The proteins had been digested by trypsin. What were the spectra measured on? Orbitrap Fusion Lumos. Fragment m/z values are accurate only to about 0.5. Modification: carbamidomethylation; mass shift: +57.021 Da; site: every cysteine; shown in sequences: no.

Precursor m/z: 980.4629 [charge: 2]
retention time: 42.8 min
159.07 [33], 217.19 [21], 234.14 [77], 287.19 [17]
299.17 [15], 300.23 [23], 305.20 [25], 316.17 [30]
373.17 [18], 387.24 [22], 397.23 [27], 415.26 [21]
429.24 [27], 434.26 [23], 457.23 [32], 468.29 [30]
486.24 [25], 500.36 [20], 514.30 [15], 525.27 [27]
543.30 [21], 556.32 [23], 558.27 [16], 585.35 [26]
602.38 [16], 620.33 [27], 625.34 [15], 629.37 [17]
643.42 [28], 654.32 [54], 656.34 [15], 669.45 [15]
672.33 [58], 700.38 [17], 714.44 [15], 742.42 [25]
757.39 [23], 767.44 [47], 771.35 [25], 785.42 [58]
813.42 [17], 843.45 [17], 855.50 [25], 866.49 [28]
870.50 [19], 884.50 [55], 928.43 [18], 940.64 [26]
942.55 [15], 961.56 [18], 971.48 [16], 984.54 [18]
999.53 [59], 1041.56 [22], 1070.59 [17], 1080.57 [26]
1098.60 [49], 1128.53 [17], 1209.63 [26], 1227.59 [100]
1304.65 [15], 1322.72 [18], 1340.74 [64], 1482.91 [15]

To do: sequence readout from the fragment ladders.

The precursor has m/z 980.4629 and charge 2+, which gives a neutral mass of 1958.911 Da.

y series, reading in from the C-terminus, initial value water plus a proton (19.018):
y2 234.14: +215.12 = tentatively K/Q + S, or N + T, order unknown
y3 305.20: +71.06 = A
y4 434.26: +129.06 = E
y5 620.33: +186.07 = W
y(n) 961.56: +341.23 = an open gap
Remaining mass between the last y ion and MH+: 998.36 = an open gap

b series read N-terminus first; origin at a proton (1.007):
b(n) 300.23: +299.22 = tentatively L/I + W, order unknown
b(n) 415.26: +115.03 = D
b(n) 486.24: +70.98 = A
b(n) 543.30: +57.06 = G
b(n) 672.33: +129.03 = E
b(n) 785.42: +113.09 = L/I
b(n) 884.50: +99.08 = V
b(n) 999.53: +115.03 = D
b(n) 1098.60: +99.07 = V
b(n) 1227.59: +128.99 = E
b(n) 1340.74: +113.15 = L/I

Putting the steps together: [299.22]DAGELVDVELWEA[215.12]. This is not a full sequence. Leu and Ile weigh the same, so both are written L.

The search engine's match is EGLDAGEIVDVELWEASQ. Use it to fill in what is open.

EGL weighs 299.148, for the gap of 299.22.
SQ weighs 215.091, for the gap of 215.12.
The whole peptide comes to 1958.911 Da, against 1958.911 measured.

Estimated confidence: firm, 99%
Peaks accounted for: 234.14 is y2, 305.20 is y3, 434.26 is y4, 620.33 is y5, 961.56 is y8, 300.23 is b3, 415.26 is b4, 486.24 is b5, 543.30 is b6, 672.33 is b7, 785.42 is b8, 884.50 is b9, 999.53 is b10, 1098.60 is b11, 1227.59 is b12, 1340.74 is b13, 217.19 is y2-NH3, 287.19 is y3-H2O, 602.38 is y5-H2O, 397.23 is b4-H2O, 468.29 is b5-H2O, 525.27 is b6-H2O, 654.32 is b7-H2O, 767.44 is b8-H2O, 866.49 is b9-H2O, 1080.57 is b11-H2O, 1209.63 is b12-H2O, 1322.72 is b13-H2O, 387.24 is a4, 757.39 is a8, 1070.59 is a11